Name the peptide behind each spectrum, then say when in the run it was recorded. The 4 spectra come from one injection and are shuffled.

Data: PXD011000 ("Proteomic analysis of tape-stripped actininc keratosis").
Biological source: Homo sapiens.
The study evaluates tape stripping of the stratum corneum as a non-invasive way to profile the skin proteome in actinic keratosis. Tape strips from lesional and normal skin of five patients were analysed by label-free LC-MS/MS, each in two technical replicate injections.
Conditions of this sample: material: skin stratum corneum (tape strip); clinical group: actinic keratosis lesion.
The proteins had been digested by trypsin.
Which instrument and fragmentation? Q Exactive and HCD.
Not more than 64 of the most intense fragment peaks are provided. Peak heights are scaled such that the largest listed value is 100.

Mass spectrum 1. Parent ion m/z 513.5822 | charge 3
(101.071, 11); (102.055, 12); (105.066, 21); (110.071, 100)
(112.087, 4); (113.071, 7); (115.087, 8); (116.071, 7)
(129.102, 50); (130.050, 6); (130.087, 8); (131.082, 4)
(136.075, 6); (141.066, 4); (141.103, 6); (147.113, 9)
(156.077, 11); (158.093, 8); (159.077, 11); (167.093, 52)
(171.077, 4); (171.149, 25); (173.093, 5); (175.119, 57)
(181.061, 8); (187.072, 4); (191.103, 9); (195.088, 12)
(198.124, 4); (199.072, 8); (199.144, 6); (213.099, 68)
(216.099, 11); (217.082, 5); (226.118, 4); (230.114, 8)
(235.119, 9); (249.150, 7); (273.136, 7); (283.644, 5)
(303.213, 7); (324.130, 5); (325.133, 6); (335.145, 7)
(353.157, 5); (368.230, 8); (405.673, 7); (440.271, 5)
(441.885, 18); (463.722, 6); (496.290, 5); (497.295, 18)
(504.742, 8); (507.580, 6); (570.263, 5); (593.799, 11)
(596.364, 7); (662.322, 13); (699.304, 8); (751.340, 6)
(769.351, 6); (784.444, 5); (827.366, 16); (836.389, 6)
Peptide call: SQHGESESTVH[Carbamidomethyl]KR
Confidence: 0.90
What each peak is:
ion	m/z
imm(Q)	101.07
imm(E)	102.06
imm(H)	110.07
imm(R-NH3)	112.09
y1-NH3	158.09
y1	175.12
b2-NH3	199.07
b2	216.10
y3 2+	249.15
y2	303.21
int HGE	324.13
b3-H2O	335.15
b3	353.16
y11 3+	441.89
y3	497.30
prec-H2O 3+	507.58
y10 2+	593.80
y4	596.36
y11 2+	662.32
y6	784.44
tR = 29.0 min

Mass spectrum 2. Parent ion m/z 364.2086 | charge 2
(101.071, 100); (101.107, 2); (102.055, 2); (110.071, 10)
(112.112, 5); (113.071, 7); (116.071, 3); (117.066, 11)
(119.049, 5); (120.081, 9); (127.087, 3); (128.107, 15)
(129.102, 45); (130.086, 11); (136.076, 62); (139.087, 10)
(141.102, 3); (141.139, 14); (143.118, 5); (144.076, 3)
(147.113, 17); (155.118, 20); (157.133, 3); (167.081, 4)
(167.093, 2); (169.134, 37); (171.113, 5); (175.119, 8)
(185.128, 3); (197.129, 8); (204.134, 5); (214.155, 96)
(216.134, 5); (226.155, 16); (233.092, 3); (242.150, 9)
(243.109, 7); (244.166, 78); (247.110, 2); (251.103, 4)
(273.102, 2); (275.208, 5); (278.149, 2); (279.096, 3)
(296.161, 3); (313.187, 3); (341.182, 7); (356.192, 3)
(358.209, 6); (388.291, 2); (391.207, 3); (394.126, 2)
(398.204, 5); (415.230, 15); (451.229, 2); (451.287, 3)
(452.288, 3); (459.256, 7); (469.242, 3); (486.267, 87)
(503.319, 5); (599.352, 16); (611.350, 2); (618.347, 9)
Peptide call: [Carbamidomethyl]-ALAGNPK
Confidence: 0.90
What each peak is:
ion	m/z
a1	101.07
imm(K)	101.11
y1-H2O	129.10
y1-NH3	130.09
y1	147.11
int LA-CO	157.13
int LA	185.13
a2	214.16
y2-H2O	226.16
b2	242.15
int AGN	243.11
y2	244.17
b3	313.19
y3-NH3	341.18
int LAGN	356.19
y3	358.21
y4-NH3	398.20
y4	415.23
y5-NH3	469.24
y5	486.27
y6	599.35
tR = 32.9 min

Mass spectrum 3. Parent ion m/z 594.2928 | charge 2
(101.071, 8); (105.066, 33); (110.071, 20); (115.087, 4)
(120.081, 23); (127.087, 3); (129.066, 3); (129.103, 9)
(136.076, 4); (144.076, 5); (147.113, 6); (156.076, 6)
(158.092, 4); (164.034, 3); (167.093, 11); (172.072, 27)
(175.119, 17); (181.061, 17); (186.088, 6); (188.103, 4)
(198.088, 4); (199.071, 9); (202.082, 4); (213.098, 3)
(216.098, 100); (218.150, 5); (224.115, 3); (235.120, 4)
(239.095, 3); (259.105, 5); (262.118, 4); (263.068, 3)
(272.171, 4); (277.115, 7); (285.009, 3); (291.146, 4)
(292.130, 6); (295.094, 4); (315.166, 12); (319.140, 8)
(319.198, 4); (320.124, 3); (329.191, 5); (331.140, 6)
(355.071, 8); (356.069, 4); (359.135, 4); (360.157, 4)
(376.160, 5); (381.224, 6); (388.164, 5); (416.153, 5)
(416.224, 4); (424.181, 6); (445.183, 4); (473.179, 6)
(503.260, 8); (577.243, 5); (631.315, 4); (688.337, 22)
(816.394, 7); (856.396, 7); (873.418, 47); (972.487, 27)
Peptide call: SQVGQGQSSGPR
Confidence: 0.99
What each peak is:
ion	m/z
imm(Q)	101.07
y1-NH3	158.09
y1	175.12
int GQ	186.09
a2	188.10
b2-H2O	198.09
b2-NH3	199.07
b2	216.10
y2	272.17
b3	315.17
y3	329.19
y4	416.22
y5	503.26
y6	631.32
y7	688.34
y8	816.39
y9-NH3	856.40
y9	873.42
y10	972.49
tR = 31.2 min

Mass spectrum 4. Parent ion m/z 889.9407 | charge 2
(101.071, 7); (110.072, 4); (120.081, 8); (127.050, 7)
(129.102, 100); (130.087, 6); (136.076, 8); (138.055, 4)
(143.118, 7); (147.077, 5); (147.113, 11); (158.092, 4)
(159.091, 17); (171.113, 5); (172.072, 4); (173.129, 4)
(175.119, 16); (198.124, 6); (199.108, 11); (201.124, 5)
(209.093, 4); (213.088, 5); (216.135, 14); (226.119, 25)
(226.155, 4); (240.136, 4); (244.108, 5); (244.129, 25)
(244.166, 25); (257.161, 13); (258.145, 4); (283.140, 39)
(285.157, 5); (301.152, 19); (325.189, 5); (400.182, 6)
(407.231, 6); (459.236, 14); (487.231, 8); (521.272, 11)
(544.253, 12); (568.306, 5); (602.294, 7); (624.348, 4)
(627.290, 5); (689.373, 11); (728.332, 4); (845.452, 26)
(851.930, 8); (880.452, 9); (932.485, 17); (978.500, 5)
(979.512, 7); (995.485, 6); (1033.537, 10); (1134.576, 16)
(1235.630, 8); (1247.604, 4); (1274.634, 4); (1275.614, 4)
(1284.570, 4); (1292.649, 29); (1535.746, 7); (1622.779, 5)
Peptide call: [Carbamidomethyl]-VSGWGTTTSPQVNYPK
Confidence: 0.85
What each peak is:
ion	m/z
imm(Q)	101.07
a1	129.10
y1-NH3	130.09
imm(Y)	136.08
y1	147.11
imm(W)	159.09
a2	216.14
b2-H2O	226.12
y2-H2O	226.16
int GW	244.11
b2	244.13
y2	244.17
b3-H2O	283.14
b3	301.15
int PQV	325.19
y3	407.23
a4	459.24
b4	487.23
y4	521.27
b5	544.25
int PQVNY	602.29
b6-H2O	627.29
b7-H2O	728.33
y7	845.45
y8	932.49
y9	1033.54
y10	1134.58
y11	1235.63
y12-H2O	1274.63
y12-NH3	1275.61
y12	1292.65
y14	1535.75
y15	1622.78
tR = 82.7 min